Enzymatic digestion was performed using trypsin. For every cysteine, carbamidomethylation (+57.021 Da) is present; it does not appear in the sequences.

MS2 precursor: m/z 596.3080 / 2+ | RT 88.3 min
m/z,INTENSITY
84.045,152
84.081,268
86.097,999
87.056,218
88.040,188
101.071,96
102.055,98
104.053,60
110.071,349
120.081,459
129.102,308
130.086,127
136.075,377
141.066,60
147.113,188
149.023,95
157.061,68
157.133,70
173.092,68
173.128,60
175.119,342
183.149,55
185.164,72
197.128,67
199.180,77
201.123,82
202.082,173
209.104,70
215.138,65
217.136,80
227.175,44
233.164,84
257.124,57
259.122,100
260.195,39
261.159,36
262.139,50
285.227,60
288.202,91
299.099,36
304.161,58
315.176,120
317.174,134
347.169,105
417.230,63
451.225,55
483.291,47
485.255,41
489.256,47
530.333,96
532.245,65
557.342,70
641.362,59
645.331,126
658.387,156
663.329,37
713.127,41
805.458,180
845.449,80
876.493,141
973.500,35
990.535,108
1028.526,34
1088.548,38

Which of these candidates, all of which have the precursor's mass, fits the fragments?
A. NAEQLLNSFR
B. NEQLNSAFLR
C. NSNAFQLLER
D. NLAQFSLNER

NSNAFQLLER, candidate C. Matches among the b and y ions: 1 for A, 2 for B, 8 for C and 2 for D.

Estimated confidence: 99%
Peak assignments: 175.119 = y1; 304.161 = y2; 530.333 = y4; 658.387 = y5; 805.458 = y6; 876.493 = y7; 990.535 = y8; 202.082 = b2; 641.362 = y5-NH3; 973.500 = y8-NH3; 299.099 = b3-NH3; 87.056 = a1; 347.169 = internal AFQ; 84.045 = immonium E-H2O; 86.097 = immonium L/I; 101.071 = immonium Q; 102.055 = immonium E; 120.081 = immonium F